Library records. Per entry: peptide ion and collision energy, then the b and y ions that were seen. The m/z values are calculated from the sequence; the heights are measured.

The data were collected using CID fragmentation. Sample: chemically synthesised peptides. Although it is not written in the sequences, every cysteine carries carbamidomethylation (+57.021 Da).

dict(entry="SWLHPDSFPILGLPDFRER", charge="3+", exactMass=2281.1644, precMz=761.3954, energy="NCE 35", mz=np.array([274.119, 304.162, 304.169, 311.161, 387.203, 410.209, 412.190, 460.263, 466.751, 495.262, 524.262, 534.251, 551.804, 607.331, 608.346, 621.314, 647.335, 675.846, 722.358, 732.388, 736.341, 773.922, 780.914, 819.411, 823.373, 831.436, 838.428, 879.962, 932.495, 948.492, 970.442, 989.516, 1005.034, 1054.534, 1067.495, 1102.600, 1180.579, 1215.684, 1293.663, 1312.737, 1350.684, 1463.768, 1675.848]), intensity=np.array([21, 31, 31, 4, 10, 9, 3, 6, 12, 13, 96, 15, 6, 29, 5, 12, 14, 19, 7, 25, 17, 130, 4, 14, 16, 37, 5, 1000, 6, 164, 19, 13, 29, 39, 8, 3, 9, 2, 3, 20, 9, 5, 11]), label=["b2+", "y2+", "y4++", "b5++", "b3+", "y6++", "b7++", "y3+", "y7++", "y8++", "b4+", "b9++", "y9++", "y4+", "y10++", "b5+", "b11++", "b12++", "y5+", "b13++", "b6+", "y13++", "b14++", "y6+", "b7+", "y14++", "b15++", "y15++", "y7+", "y16++", "b8+", "y8+", "y17++", "b18++", "b9+", "y9+", "b10+", "y10+", "b11+", "y11+", "b12+", "b13+", "b15+"])

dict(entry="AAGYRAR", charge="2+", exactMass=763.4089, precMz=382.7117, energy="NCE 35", mz=np.array([143.081, 175.119, 200.103, 246.156, 260.137, 283.164, 311.675, 347.193, 363.166, 402.257, 519.267, 565.320, 590.305, 622.342, 693.379]), intensity=np.array([359, 751, 161, 446, 221, 138, 903, 1000, 83, 79, 307, 66, 447, 299, 30]), label=["b2+", "y1+", "b3+", "y2+", "b5++", "y4++", "y5++", "y6++", "b4+", "y3+", "b5+", "y4+", "b6+", "y5+", "y6+"])

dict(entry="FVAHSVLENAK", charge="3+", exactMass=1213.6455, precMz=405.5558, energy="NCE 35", mz=np.array([147.113, 218.150, 228.124, 231.121, 247.144, 271.640, 287.663, 318.181, 321.174, 332.193, 337.198, 377.716, 380.714, 442.237, 449.243, 455.240, 461.235, 484.762, 499.259, 534.296, 534.777, 542.272, 574.320, 641.341, 673.388, 754.425, 760.420, 883.467, 897.479, 997.510]), intensity=np.array([2, 2, 5, 1, 101, 10, 21, 1, 19, 9, 2, 6, 5, 2, 12, 18, 40, 1000, 3, 100, 123, 11, 107, 14, 12, 2, 34, 1, 1, 1]), label=["y1+", "y2+", "b4++", "y4++", "b2+", "b5++", "y5++", "b3+", "b6++", "y3+", "y6++", "b7++", "y7++", "b8++", "y8++", "b4+", "y4+", "y9++", "b9++", "y10++", "b10++", "b5+", "y5+", "b6+", "y6+", "b7+", "y7+", "b8+", "y8+", "b9+"])

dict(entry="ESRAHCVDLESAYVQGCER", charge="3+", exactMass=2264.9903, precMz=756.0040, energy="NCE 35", mz=np.array([261.110, 291.143, 304.162, 325.140, 371.158, 373.183, 374.674, 420.693, 444.220, 456.206, 464.192, 478.206, 491.724, 521.214, 534.748, 535.240, 581.279, 599.269, 599.761, 642.786, 649.272, 656.304, 678.304, 741.310, 748.341, 759.836, 809.370, 840.378, 843.367, 901.910, 911.404, 947.415, 955.405, 981.925, 982.441, 1025.465, 1068.489, 1068.981, 1069.473, 1197.532, 1198.516, 1284.564, 1311.600, 1355.601, 1426.627, 1518.664, 1525.695, 1617.733]), intensity=np.array([3, 8, 28, 12, 28, 11, 16, 59, 10, 44, 80, 268, 14, 711, 178, 113, 106, 603, 603, 370, 750, 59, 634, 39, 554, 111, 1000, 36, 28, 163, 688, 2, 55, 38, 268, 1, 43, 43, 309, 41, 109, 11, 36, 32, 31, 10, 4, 5]), label=["y4++", "b5++", "y2+", "y5++", "b6++", "b3+", "y6++", "b7++", "b4+", "y7++", "y3+", "b8++", "y8++", "y4+", "b9++", "y9++", "b5+", "b10++", "y10++", "b11++", "y5+", "y11++", "b12++", "b6+", "y6+", "b13++", "b14++", "b7+", "y14++", "b16++", "y7+", "y16++", "b8+", "b17++", "y8+", "y17++", "b9+", "y18++", "y9+", "b10+", "y10+", "b11+", "y11+", "b12+", "y12+", "b13+", "y13+", "b14+"])

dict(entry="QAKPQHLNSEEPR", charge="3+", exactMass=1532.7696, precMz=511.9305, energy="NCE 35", mz=np.array([175.119, 200.103, 201.111, 213.129, 272.172, 309.148, 328.198, 345.688, 366.170, 401.214, 402.230, 422.712, 425.251, 459.251, 491.241, 502.767, 530.257, 553.309, 555.270, 567.289, 603.797, 617.289, 631.810, 667.844, 680.336, 690.368, 703.363, 731.332, 803.452, 844.416, 981.475, 1133.570]), intensity=np.array([67, 36, 12, 37, 1000, 5, 20, 54, 24, 116, 226, 127, 45, 121, 759, 485, 76, 33, 23, 26, 530, 257, 364, 235, 68, 43, 53, 456, 14, 58, 6, 2]), label=["y1+", "b2+", "y3++", "b4++", "y2+", "y5++", "b3+", "b6++", "y6++", "y3+", "b7++", "y7++", "b4+", "b8++", "y8++", "b9++", "y4+", "b5+", "y9++", "b10++", "y10++", "y5+", "b11++", "y11++", "b12++", "b6+", "y12++", "y6+", "b7+", "y7+", "y8+", "b10+"])

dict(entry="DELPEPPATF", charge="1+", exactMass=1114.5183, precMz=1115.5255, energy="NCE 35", mz=np.array([435.224, 532.277, 584.256, 661.319, 758.372, 778.362, 849.399, 871.456, 950.447]), intensity=np.array([25, 1000, 5, 21, 648, 8, 173, 96, 442]), label=["y4+", "y5+", "b5+", "y6+", "y7+", "b7+", "b8+", "y8+", "b9+"])

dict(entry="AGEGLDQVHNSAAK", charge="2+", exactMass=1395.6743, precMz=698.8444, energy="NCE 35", mz=np.array([218.150, 258.108, 289.187, 315.130, 376.219, 427.728, 428.214, 454.217, 485.241, 490.262, 511.239, 541.783, 543.241, 554.755, 570.294, 590.273, 625.792, 627.321, 634.815, 663.326, 671.299, 726.389, 770.368, 854.448, 907.427, 969.475, 1021.470, 1082.559, 1108.502, 1139.580, 1179.539, 1250.576, 1268.623]), intensity=np.array([56, 33, 55, 46, 158, 22, 67, 58, 84, 516, 4, 75, 187, 15, 715, 22, 297, 1000, 238, 184, 89, 438, 192, 581, 445, 807, 162, 61, 65, 95, 164, 267, 48]), label=["y2+", "b3+", "y3+", "b4+", "y4+", "y8++", "b5+", "b9++", "y9++", "y5+", "b10++", "y10++", "b6+", "b11++", "y11++", "b12++", "b13++", "y6+", "y12++", "y13++", "b7+", "y7+", "b8+", "y8+", "b9+", "y9+", "b10+", "y10+", "b11+", "y11+", "b12+", "b13+", "y12+"])

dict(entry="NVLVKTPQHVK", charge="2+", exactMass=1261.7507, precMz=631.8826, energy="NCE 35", mz=np.array([214.119, 246.181, 327.203, 328.211, 355.203, 383.240, 419.251, 426.271, 468.785, 509.296, 511.299, 525.327, 554.366, 558.830, 574.861, 608.352, 655.414, 709.399, 752.466, 837.494, 880.525, 936.562, 1017.584, 1049.647, 1116.652]), intensity=np.array([195, 55, 744, 63, 30, 61, 100, 338, 109, 246, 77, 966, 77, 402, 128, 558, 230, 840, 15, 1000, 91, 709, 108, 291, 141]), label=["b2+", "y2+", "b3+", "b6++", "y6++", "y3+", "y7++", "b4+", "y8++", "b9++", "y4+", "y9++", "b5+", "b10++", "y10++", "y5+", "b6+", "y6+", "b7+", "y7+", "b8+", "y8+", "b9+", "y9+", "b10+"])

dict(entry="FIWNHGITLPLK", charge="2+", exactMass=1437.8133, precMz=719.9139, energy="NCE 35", mz=np.array([260.197, 261.160, 357.250, 371.247, 378.185, 434.727, 439.777, 447.239, 470.334, 485.251, 496.798, 541.793, 561.282, 571.381, 589.838, 590.319, 646.380, 646.861, 684.465, 698.341, 741.487, 755.362, 868.446, 878.546, 969.494, 992.589, 1082.578, 1178.668, 1179.631, 1291.752, 1292.715]), intensity=np.array([32, 48, 596, 4, 1, 3, 158, 47, 153, 14, 73, 10, 71, 235, 1000, 1000, 153, 153, 107, 262, 519, 67, 220, 404, 111, 297, 443, 303, 199, 11, 139]), label=["y2+", "b2+", "y3+", "y7++", "b6++", "b7++", "y8++", "b3+", "y4+", "b8++", "y9++", "b9++", "b4+", "y5+", "y10++", "b10++", "y11++", "b11++", "y6+", "b5+", "y7+", "b6+", "b7+", "y8+", "b8+", "y9+", "b9+", "y10+", "b10+", "y11+", "b11+"])

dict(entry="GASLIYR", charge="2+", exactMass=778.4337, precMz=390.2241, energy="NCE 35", mz=np.array([129.066, 175.119, 216.098, 329.182, 338.182, 361.713, 442.266, 451.266, 564.350, 605.329, 651.382, 722.420]), intensity=np.array([127, 85, 126, 310, 501, 18, 375, 1000, 242, 72, 591, 1]), label=["b2+", "y1+", "b3+", "b4+", "y2+", "y6++", "b5+", "y3+", "y4+", "b6+", "y5+", "y6+"])